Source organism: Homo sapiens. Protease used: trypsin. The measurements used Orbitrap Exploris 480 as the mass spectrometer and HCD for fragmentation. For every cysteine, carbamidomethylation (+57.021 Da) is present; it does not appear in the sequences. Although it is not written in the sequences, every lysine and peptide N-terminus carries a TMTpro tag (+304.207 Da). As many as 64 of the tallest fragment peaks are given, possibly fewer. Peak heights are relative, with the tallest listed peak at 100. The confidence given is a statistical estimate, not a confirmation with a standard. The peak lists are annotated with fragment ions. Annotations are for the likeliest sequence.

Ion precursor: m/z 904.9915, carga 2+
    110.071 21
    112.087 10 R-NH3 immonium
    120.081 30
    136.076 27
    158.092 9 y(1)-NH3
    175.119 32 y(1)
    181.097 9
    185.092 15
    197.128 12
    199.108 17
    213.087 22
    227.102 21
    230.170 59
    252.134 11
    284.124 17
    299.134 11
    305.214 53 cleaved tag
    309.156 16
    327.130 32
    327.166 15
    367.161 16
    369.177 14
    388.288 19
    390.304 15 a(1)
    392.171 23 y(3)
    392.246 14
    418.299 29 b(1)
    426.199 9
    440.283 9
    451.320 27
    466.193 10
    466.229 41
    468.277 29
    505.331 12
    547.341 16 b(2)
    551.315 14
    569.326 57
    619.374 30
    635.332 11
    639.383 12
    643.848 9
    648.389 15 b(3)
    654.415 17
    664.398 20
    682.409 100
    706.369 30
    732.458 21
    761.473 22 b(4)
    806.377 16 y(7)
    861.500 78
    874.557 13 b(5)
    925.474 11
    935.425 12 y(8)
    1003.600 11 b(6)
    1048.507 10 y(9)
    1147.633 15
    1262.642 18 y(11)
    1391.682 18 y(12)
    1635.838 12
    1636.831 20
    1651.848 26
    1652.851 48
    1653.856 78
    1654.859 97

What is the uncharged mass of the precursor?
With 1.00728 as the proton mass, (m/z − 1.00728) × 2 = 1807.968 Da.

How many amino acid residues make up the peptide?
13 residues in total.

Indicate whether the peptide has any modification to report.
No, none to report.

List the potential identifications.
LETLIEVSVECGR (confidence 99%)

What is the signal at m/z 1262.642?
m/z 1262.642 corresponds to y(11), i.e. the last 11 residues (TLIEVSVECGR), charge 1+.

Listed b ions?
b1, b2, b3, b4, b5 and b6.

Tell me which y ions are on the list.
y1, y3, y7, y8, y9, y11 and y12.

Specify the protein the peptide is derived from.
Inactive ADP-ribosyltransferase ARH2 (ADPRHL1, Q8NDY3), residues 149 to 161.